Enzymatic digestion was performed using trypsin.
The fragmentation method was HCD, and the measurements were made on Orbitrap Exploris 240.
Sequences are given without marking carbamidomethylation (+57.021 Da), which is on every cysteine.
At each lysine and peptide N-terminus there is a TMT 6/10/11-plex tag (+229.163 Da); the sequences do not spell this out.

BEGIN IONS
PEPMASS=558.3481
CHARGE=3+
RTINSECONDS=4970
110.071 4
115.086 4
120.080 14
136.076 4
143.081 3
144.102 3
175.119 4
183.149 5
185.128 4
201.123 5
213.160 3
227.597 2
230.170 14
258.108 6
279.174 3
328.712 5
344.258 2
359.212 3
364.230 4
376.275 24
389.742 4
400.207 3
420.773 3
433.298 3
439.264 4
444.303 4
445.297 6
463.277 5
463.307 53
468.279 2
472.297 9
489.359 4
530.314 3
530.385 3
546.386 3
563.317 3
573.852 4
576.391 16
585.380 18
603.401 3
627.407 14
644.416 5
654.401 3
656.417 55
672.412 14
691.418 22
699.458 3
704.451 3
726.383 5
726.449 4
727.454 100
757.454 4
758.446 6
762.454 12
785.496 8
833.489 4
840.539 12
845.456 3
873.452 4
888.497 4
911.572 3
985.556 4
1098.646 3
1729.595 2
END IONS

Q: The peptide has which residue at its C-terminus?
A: K, that is, lysine.

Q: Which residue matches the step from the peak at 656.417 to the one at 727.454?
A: That is a gap of 71.037, so it matches alanine (A) (residue mass 71.037).

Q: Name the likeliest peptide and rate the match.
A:
1. EILAAIAADLSK (firm, 99%)

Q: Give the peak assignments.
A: 376.28 -> y(1), 463.31 -> y(2), 576.39 -> y(3), 691.42 -> y(4), 762.45 -> y(5), 833.49 -> y(6), 359.21 -> b(1), 472.30 -> b(2), 585.38 -> b(3), 656.42 -> b(4), 727.45 -> b(5), 840.54 -> b(6), 911.57 -> b(7), 445.30 -> y(2)-H2O, 444.30 -> a(2), 699.46 -> a(5), 115.09 -> int. AA-CO, 143.08 -> int. AA, 185.13 -> int. LA, 201.12 -> int. LS, 258.11 -> int. AAD, 230.17 -> whole tag
Probably mixed in: IESILMSLPLTAR, charge 3, m/z 558.33; its peaks: 175.12 -> y(1), 672.41 -> b(4), 757.45 -> y(7), 785.50 -> b(5), 888.50 -> y(8)